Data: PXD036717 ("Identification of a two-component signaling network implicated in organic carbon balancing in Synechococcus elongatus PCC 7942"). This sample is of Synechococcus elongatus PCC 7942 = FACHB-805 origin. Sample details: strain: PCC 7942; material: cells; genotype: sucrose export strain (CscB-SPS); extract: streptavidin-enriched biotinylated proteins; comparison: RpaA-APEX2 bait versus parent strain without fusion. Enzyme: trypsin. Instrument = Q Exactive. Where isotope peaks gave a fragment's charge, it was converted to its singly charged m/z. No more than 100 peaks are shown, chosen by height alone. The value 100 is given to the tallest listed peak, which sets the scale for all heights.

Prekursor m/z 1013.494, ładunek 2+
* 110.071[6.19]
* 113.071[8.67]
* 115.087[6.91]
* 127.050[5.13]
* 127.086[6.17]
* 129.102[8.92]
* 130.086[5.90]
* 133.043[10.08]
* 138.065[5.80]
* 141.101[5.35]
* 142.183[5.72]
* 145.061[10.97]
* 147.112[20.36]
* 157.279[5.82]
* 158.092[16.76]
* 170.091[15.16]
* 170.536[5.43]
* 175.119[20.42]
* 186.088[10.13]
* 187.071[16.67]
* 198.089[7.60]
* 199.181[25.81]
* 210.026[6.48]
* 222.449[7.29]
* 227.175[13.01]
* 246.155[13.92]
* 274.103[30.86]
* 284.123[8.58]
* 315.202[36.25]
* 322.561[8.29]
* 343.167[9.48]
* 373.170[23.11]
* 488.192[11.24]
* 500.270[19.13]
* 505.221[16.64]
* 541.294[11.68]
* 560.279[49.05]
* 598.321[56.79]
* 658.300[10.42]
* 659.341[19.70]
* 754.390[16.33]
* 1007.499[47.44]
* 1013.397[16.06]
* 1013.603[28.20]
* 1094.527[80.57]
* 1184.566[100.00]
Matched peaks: 129.102 y1-H2O | 130.086 y1-NH3 | 147.112 y1 | 199.181 a2 | 227.175 b2 | 274.103 int SGE | 284.123 int PDA | 315.202 y3 | 373.170 int SGEV | 500.270 b5 | 541.294 y5 | 598.321 y6 | 1184.566 y12
What it could be:
1) ILSGEVDQPDAM(+15.99)GVGPEPAK: 90%
Modified residues: oxidation on M12
Formula: C86H140N22O32S
Source protein: Ferredoxin-2 (petF2, P08451)
Position in protein: 52-71
Taxon: Synechococcus sp.
Measured neutral mass: 2024.973 Da